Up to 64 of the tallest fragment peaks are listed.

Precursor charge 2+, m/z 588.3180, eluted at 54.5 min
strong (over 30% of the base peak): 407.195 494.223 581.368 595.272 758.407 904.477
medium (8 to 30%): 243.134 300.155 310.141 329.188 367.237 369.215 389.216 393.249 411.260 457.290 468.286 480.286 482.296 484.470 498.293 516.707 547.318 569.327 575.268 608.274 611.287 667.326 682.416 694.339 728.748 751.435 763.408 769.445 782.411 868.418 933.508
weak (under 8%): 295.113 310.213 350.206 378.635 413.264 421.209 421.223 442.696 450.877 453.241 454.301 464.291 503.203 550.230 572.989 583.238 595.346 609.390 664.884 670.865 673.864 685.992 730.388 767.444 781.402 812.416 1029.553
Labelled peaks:
- 310.141: y(2)
- 310.213: internal PIV
- 369.215: b(4)
- 407.195: y(3)
- 411.260: internal PIVT
- 454.301: a(5)
- 464.291: b(5)-H2O
- 482.296: b(5)
- 494.223: y(4)
- 498.293: internal PIVTS
- 581.368: b(6)
- 595.272: y(5)
- 595.346: internal PIVTSP
- 682.416: b(7)
- 694.339: y(6)
- 751.435: b(8)-H2O
- 769.445: b(8)
- 904.477: y(8)
- 1029.553: b(10)
Peptide: TGIPIVTSPYQ, almost certain
Modifications: none | Calculated monoisotopic mass: 1174.6234 Da | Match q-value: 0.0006 | Protein: Complement C3 (C3, Q2UVX4) | Protein positions: 343-353 | Protein's organism: Bos taurus | Observed mass: 1174.621 Da | Order not fixed by the main ion series: T1-I3

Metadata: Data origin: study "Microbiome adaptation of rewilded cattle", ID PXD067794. The analysed material came from Bos taurus. Sample conditions: material: feces; setting: rewilded free-ranging herd, forest and coastal foraging; extract: microbial cell protein, in-gel tryptic digest. Proteolysis was carried out with trypsin. The mass spectrometer used for acquisition was timsTOF Pro.